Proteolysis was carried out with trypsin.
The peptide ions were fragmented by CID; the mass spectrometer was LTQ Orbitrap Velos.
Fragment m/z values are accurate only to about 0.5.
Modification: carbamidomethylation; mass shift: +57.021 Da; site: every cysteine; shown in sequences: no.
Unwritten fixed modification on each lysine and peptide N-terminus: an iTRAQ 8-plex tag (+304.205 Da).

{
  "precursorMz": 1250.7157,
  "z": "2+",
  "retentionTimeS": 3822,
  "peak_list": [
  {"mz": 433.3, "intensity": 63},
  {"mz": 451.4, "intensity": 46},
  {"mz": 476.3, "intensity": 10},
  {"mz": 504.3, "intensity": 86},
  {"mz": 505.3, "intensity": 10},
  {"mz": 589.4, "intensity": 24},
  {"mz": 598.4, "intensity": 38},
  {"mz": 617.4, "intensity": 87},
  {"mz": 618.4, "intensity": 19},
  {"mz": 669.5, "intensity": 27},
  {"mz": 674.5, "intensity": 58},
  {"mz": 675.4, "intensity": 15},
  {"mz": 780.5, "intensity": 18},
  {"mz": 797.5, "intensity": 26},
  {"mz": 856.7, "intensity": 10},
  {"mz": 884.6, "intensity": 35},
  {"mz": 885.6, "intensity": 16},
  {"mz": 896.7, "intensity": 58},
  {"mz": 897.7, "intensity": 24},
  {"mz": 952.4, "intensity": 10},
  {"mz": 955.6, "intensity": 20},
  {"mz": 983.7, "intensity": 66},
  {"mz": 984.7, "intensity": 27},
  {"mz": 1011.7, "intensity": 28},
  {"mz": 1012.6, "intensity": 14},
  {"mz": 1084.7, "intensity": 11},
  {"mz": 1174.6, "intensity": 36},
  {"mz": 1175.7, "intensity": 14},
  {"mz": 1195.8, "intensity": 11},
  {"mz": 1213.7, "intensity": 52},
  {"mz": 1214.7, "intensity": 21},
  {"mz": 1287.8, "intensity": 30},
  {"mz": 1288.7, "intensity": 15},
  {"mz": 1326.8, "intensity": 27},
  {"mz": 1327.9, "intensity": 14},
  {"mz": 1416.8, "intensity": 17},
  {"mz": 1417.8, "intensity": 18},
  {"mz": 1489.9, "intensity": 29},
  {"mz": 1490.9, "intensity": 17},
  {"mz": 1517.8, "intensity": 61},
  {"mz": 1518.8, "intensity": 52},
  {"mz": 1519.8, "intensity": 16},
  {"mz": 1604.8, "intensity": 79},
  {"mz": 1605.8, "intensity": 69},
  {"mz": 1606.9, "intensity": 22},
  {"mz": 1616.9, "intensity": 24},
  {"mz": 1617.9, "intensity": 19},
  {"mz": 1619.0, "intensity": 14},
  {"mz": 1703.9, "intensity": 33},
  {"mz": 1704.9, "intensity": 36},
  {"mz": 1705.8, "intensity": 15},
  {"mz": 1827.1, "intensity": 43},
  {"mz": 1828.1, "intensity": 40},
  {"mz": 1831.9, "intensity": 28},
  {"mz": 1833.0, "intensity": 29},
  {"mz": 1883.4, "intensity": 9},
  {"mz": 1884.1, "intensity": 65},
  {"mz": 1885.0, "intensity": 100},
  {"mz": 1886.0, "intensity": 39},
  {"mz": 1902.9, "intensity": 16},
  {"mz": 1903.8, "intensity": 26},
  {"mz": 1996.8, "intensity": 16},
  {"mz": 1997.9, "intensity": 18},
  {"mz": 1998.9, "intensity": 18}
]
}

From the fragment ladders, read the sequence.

At charge 2+, a precursor m/z of 1250.7157 gives a neutral mass of 2499.417 Da.

y series, reading in from the C-terminus, initial value water plus a proton (19.018):
y1 451.4: +432.4 = K(+304.21)
y2 598.4: +147.0 = F
y3 669.5: +71.1 = A
y4 797.5: +128.0 = Q
y5 896.7: +99.2 = V
y6 1011.7: +115.0 = D
y7 1174.6: +162.9 = Y
y8 1287.8: +113.2 = L/I
y9 1416.8: +129.0 = E
y10 1517.8: +101.0 = T
y11 1616.9: +99.1 = V
y13 1827.1: +210.2 = a gap that may be L/I + P (this step gives no order)
y14 1884.1: +57.0 = G
End of the y ladder to MH+: 616.3 = maybe R + R, after taking off the terminal +304.21

The b ladder begins at 1.007 (a proton) and is read from the N-terminus:
b1 433.3: +432.3 = Q with the terminal +304.21
b2 504.3: +71.0 = A
b3 617.4: +113.1 = L/I
b4 674.5: +57.1 = G
b6 884.6: +210.1 = a gap that may be L/I + P (this step gives no order)
b7 983.7: +99.1 = V
b8 1084.7: +101.0 = T
b9 1213.7: +129.0 = E
b10 1326.8: +113.1 = L/I
b11 1489.9: +163.1 = Y
b12 1604.8: +114.9 = D
b13 1703.9: +99.1 = V
b14 1831.9: +128.0 = Q
Step from the last b ion to MH+ less water: 650.5 = an unresolved gap

What the steps support is QALG{210.1}VTELYDVQAFK; they leave the rest open. Any L could be I.

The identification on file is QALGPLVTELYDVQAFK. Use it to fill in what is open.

The gap of 210.1 is PL, calculated 210.137.
Peptide mass: 2499.420 Da (calculated).

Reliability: very strong
Peak assignments: 451.4 y1 +K | 598.4 y2 +F | 669.5 y3 +A | 797.5 y4 +Q | 896.7 y5 +V | 1011.7 y6 +D | 1174.6 y7 +Y | 1287.8 y8 +L | 1416.8 y9 +E | 1517.8 y10 +T | 1616.9 y11 +V | 1827.1 y13 +PL | 1884.1 y14 +G | 433.3 b1 +Q | 504.3 b2 +A | 617.4 b3 +L | 674.5 b4 +G | 884.6 b6 +PL | 983.7 b7 +V | 1084.7 b8 +T | 1213.7 b9 +E | 1326.8 b10 +L | 1489.9 b11 +Y | 1604.8 b12 +D | 1703.9 b13 +V | 1831.9 b14 +Q | 780.5 y4-NH3 | 1195.8 b9-H2O | 1885.0 b15-H2O | 476.3 a2 | 589.4 a3 | 955.6 a7 | 856.7 y12-H2O 2+ or a6 | 505.3 b2 isotope | 618.4 b3 isotope | 675.4 b4 isotope | 885.6 b6 isotope | 897.7 y5 isotope | 984.7 b7 isotope | 1012.6 y6 isotope | 1175.7 y7 isotope | 1214.7 b9 isotope | 1288.7 y8 isotope | 1327.9 b10 isotope | 1417.8 y9 isotope | 1490.9 b11 isotope | 1518.8 y10 isotope | 1605.8 b12 isotope | 1617.9 y11 isotope | 1704.9 b13 isotope | 1828.1 y13 isotope | 1833.0 b14 isotope | 1886.0 b15-H2O isotope